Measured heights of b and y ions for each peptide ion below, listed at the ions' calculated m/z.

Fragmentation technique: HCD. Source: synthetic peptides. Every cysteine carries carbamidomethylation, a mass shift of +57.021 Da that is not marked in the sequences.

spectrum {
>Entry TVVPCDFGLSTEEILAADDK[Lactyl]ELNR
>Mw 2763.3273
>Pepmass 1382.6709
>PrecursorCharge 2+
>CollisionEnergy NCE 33
MZ	int	label
1945.971	26.2	y17
1888.950	11.6	y16
1775.866	61.7	y15
1688.834	33.8	y14
1587.786	29.3	y13
1458.743	23.5	y12
1329.701	43.1	y11
1216.617	90.7	y10
1104.537	25.2	y19++
1103.533	100.0	y9
1032.496	74.0	y8
961.458	45.7	y7
846.432	60.6	y6
731.405	77.5	y5
531.289	9.6	y4
402.246	22.0	y3
289.162	13.5	y2
201.123	73.7	b2
175.119	19.0	y1
}

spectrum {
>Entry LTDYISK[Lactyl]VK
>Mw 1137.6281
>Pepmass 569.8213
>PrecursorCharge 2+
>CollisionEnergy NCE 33
MZ	int	label
1025.551	46.7	y8
924.504	100.0	y7
893.461	1.6	b7
809.477	49.0	y6
646.413	51.6	y5
533.329	71.7	y4
513.279	1.3	y8++
496.769	1.5	b8++
493.229	4.8	b4
447.234	2.4	b7++
446.297	17.8	y3
330.166	20.2	b3
246.181	11.7	y2
215.139	33.4	b2
147.113	18.3	y1
}

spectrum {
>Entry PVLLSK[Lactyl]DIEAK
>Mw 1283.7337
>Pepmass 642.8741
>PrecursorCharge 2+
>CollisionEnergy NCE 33
MZ	int	label
1187.688	17.0	y10
1088.620	82.4	y9
975.536	59.3	y8
862.452	62.8	y7
825.472	6.2	b7
775.420	13.1	y6
575.304	13.2	y5
488.271	6.5	y8++
460.277	13.9	y4
423.297	9.4	b4
347.193	12.0	y3
310.213	53.5	b3
288.155	25.2	y5++
218.150	23.3	y2
197.128	100.0	b2
147.113	30.6	y1
}

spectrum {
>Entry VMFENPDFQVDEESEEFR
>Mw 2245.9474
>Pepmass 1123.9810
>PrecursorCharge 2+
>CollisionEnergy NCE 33
MZ	int	label
1869.777	3.3	y15
1740.735	14.8	y14
1626.692	100.0	y13
1529.639	15.9	y12
1414.612	45.1	y11
1267.544	40.0	y10
1139.485	54.1	y9
1040.417	59.8	y8
980.418	2.0	b8
935.392	1.3	y15++
925.390	43.5	y7
813.850	9.9	y13++
796.347	18.6	y6
667.305	26.8	y5
621.270	6.6	b5
580.273	6.9	y4
507.227	9.7	b4
451.230	13.6	y3
378.185	17.8	b3
322.187	24.6	y2
231.116	48.5	b2
175.119	13.4	y1
}

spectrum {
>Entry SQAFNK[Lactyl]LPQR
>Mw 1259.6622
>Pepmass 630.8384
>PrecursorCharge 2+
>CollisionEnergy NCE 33
MZ	int	label
1045.579	100.0	y8
974.542	65.0	y7
827.473	58.1	y6
748.362	4.3	b6
713.430	29.1	y5
548.246	3.4	b5
513.314	33.0	y4
434.203	1.8	b4
400.230	87.7	y3
357.219	1.8	y5++
303.178	3.5	y2
287.135	34.9	b3
216.098	66.5	b2
175.119	23.9	y1
}

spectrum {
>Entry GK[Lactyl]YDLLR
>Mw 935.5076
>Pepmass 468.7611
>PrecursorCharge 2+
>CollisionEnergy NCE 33
MZ	int	label
679.377	100.0	y5
536.235	0.3	b4
516.314	25.8	y4
440.250	1.9	y6++
421.208	1.3	b3
401.287	31.4	y3
340.192	1.1	y5++
288.203	4.8	y2
258.145	19.7	b2
175.119	17.5	y1
}